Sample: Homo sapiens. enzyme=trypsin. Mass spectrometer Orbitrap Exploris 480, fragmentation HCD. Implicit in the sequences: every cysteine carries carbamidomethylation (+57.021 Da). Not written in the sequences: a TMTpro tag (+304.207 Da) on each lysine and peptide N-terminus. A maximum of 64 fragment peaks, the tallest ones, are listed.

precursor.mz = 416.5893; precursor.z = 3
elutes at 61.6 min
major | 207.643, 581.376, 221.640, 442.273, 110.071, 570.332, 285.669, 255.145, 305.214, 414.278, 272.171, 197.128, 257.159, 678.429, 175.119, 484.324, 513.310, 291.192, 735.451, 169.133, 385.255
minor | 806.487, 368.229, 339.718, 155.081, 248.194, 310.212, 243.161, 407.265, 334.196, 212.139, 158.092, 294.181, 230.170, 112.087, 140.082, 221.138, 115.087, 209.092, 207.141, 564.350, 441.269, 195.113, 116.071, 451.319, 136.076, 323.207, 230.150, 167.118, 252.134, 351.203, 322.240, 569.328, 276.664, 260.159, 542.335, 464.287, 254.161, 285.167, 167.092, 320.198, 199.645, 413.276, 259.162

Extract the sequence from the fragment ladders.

Precursor record: m/z 416.5893 | charge 3+ | neutral mass 1246.746 Da.

Here is the y series, read from the C-terminus and starting from water plus a proton (19.018):
y1 175.119: +156.101 = R
y2 272.171: +97.052 = P
y3 385.255: +113.084 = L/I
y4 484.324: +99.069 = V
y5 581.376: +97.052 = P
y6 678.429: +97.053 = P
y7 735.451: +57.022 = G
y8 806.487: +71.036 = A
Intact peptide (MH+) less the final y ion: 441.27 = H with the terminal +304.21

b series, reading in from the N-terminus, initial value a proton (1.007):
b1 442.273: +441.266 = H with the terminal +304.21
b2 513.310: +71.037 = A
b3 570.332: +57.022 = G

Spectrum assigned to HAGPPVLPR (calc. 1246.747 Da). The ladders do not distinguish L from I.

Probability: 0.99
Peaks accounted for: 581.376 y5, 221.640 b1^2+, 442.273 b1, 110.071 Imm-H, 570.332 b3, 285.669 b3^2+, 255.145 y2-NH3, 305.214 whole tag, 414.278 a1, 272.171 y2, 197.128 PV internal, 257.159 b2^2+, 678.429 y6, 175.119 y1, 484.324 y4, 513.310 b2, 291.192 y5^2+, 735.451 y7, 169.133 PV-CO internal, 385.255 y3, 806.487 y8, 368.229 y7^2+, 339.718 y6^2+, 155.081 GP internal, 310.212 PVL internal, 407.265 PPVL internal, 334.196 b4^2+, 158.092 y1-NH3, 294.181 PPV internal, 112.087 Imm-R-NH3, 564.350 y5-NH3, 195.113 PP internal, 167.118 PP-CO internal, 252.134 GPP internal, 351.203 GPPV internal, 276.664 b3-H2O^2+, 542.335 a3, 254.161 y2-H2O